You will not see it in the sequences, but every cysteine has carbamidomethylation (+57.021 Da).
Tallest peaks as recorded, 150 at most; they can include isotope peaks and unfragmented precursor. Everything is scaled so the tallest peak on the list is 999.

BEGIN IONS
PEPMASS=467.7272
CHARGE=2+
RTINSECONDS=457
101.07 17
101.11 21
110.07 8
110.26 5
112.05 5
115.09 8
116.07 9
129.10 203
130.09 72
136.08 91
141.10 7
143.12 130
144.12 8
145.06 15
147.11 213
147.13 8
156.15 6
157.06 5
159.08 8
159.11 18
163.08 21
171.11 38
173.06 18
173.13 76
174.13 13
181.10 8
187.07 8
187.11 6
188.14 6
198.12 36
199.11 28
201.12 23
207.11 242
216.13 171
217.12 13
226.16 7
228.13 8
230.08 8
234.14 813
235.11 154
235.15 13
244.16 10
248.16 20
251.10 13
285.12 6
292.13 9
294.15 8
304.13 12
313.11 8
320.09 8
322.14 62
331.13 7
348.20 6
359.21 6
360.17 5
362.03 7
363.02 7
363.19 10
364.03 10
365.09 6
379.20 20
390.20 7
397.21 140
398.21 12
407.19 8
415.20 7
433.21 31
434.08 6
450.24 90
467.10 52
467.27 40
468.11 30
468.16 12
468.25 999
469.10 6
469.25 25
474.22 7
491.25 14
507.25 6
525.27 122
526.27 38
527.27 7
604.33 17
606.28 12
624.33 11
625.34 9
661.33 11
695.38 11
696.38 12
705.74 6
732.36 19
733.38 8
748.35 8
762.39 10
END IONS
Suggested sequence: DGGTIQDTK (fairly high)
Mods: none | Error: -0.5 ppm | Intensity explained: 14% | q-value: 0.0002 | Observed mass: 933.440 Da | Order not shown by the fragments: D1-G2
Matched peaks: y1 at 147.11, y1-H2O at 129.10, y1-NH3 at 130.09, immonium K at 101.11, y2 at 248.16, b2 at 173.06, immonium Q at 101.07, y5 at 604.33, a2 at 145.06, y4 at 491.25, y7 at 762.39, y3 at 363.19, b3 at 230.08, b4-H2O at 313.11, y4-NH3 at 474.22, b4 at 331.13

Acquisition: Proteolysis: trypsin. The spectra come from Orbitrap Exploris 240, and fragmentation was by HCD.